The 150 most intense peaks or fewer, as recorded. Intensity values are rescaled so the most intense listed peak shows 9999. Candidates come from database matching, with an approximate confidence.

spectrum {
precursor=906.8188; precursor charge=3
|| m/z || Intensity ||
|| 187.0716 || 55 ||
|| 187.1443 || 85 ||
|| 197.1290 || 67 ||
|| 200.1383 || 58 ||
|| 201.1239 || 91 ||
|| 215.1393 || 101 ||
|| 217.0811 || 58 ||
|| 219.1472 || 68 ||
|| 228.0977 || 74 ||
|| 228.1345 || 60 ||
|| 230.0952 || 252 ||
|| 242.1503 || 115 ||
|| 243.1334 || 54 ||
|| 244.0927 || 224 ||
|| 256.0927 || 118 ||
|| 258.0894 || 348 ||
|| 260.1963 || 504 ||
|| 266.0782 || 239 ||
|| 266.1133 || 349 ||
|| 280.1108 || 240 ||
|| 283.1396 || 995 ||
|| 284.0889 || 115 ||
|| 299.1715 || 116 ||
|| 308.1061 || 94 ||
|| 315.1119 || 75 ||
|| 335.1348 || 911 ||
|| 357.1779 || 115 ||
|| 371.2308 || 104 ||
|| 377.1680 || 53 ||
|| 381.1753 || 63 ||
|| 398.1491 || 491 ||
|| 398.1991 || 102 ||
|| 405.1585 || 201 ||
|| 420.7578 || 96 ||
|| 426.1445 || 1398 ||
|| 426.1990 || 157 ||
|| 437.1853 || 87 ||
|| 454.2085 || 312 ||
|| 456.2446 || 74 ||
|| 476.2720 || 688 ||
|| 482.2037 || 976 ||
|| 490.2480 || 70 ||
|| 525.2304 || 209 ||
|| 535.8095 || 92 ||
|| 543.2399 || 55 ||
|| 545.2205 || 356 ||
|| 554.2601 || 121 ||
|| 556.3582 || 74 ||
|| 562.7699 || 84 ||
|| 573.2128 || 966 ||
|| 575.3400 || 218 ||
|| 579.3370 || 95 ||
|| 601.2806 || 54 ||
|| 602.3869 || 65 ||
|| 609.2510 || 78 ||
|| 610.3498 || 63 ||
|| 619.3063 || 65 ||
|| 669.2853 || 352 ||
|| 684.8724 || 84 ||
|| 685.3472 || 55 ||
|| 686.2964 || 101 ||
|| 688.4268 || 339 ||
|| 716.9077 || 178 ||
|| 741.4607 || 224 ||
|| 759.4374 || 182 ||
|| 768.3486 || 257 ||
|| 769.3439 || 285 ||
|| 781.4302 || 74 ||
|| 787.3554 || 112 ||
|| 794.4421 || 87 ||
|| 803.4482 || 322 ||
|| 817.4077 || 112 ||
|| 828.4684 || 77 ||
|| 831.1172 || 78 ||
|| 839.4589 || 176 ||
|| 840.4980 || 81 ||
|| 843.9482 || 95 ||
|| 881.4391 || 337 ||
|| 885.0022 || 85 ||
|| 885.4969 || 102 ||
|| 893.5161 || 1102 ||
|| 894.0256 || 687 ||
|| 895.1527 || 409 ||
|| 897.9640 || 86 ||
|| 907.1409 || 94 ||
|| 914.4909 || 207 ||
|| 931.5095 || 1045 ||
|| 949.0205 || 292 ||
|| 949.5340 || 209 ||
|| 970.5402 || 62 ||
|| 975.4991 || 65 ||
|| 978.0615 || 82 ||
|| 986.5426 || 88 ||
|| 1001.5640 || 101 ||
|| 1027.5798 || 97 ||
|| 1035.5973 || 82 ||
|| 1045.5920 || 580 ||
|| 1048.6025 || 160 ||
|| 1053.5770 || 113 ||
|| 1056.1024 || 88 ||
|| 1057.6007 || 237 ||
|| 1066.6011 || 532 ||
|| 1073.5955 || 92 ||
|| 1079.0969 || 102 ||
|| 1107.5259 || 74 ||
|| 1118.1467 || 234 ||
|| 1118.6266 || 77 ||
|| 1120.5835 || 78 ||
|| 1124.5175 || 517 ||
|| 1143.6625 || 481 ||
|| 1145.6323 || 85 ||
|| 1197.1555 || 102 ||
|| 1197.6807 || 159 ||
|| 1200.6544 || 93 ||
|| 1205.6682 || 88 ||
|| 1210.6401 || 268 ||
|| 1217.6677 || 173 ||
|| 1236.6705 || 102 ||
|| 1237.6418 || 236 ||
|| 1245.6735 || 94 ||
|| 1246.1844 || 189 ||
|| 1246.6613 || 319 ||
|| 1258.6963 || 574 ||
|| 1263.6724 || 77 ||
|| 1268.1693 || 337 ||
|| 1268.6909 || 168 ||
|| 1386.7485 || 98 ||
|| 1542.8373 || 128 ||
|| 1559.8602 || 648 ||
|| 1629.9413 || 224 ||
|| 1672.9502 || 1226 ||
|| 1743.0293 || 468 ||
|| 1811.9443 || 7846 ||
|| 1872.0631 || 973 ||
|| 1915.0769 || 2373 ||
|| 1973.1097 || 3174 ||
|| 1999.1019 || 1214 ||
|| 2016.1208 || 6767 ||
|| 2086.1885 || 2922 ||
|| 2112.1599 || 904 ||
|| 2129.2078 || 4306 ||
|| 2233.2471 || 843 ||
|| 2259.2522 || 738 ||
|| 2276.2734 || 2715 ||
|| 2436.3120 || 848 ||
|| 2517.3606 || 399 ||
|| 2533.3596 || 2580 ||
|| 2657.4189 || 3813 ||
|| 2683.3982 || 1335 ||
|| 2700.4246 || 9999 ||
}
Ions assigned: no ion series assigned
Rank 1: not identified

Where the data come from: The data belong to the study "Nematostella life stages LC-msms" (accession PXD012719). The sample is from Nematostella vectensis. Enzymatic digestion was performed using trypsin. Data acquired on Q Exactive. Peaks come from MaxQuant's processed lists, in which most multiply charged fragments are given as 1+.